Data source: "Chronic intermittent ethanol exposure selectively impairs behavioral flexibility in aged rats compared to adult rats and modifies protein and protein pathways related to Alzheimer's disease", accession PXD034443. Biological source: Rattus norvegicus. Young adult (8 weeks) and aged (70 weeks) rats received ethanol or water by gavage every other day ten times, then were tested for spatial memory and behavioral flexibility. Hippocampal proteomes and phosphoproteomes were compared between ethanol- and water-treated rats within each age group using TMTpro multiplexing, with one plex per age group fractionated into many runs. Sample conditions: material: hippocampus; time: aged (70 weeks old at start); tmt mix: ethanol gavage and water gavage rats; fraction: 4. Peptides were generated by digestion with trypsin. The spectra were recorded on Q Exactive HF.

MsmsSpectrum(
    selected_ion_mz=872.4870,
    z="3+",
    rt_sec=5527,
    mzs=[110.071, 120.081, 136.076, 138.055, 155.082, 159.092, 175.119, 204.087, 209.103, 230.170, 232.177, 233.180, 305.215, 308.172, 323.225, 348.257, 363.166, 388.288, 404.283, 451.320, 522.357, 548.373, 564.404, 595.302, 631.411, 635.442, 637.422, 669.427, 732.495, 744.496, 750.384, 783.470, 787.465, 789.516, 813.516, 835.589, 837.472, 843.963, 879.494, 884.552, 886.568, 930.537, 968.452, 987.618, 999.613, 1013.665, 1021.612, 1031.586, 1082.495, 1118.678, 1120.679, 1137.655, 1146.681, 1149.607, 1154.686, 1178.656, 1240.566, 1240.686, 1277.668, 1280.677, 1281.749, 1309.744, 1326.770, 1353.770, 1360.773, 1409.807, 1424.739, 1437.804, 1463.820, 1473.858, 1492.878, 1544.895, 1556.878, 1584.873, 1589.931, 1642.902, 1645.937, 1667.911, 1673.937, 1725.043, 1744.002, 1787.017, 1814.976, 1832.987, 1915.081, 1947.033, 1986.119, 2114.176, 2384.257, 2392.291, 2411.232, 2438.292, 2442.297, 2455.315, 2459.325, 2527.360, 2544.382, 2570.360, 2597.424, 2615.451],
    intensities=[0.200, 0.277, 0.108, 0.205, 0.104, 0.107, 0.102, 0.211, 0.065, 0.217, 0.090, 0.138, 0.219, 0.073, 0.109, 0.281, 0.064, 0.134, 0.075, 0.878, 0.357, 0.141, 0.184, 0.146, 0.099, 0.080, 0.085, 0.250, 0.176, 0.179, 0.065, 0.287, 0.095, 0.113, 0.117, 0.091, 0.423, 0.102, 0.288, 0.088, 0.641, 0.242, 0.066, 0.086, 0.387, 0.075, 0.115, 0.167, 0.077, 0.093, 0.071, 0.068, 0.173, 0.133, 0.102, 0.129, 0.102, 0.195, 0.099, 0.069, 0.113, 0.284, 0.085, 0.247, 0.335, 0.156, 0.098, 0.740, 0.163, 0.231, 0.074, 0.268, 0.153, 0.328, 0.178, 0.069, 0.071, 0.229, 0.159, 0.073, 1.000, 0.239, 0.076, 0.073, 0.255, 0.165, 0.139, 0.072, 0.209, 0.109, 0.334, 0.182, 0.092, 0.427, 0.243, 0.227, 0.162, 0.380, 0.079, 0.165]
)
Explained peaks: immonium F (120.081); immonium Y (136.076); cleaved tag (305.215); internal TFN (363.166); y1 (451.320); y2 (522.357); y3 (669.427); y4 (783.470); y5 (930.537); b3 (999.613); y6 (1031.586); b4 (1146.681); y7 (1178.656); a5 (1281.749); b5 (1309.744); a6 (1409.807); b6 (1437.804); a7 (1556.878); b7 (1584.873); b8-H2O (1667.911); b9-H2O (1814.976); b9 (1832.987); b10 (1947.033); precursor (2615.451)
Suggested sequence: (tmtpro)-FK(tmtpro)DFYQFTFNFAK(tmtpro)
Match confidence: 0.99
Next best: n/a
PTMs: a TMTpro tag on the N-terminus, a TMTpro tag on K2 and a TMTpro tag on K13
Formula: C110[13C]21H186N20[15N]6O29
Calculated mass: 2614.4406 Da
Measured neutral mass: 2614.439 Da
Order not fixed by the main ion series: F1-D3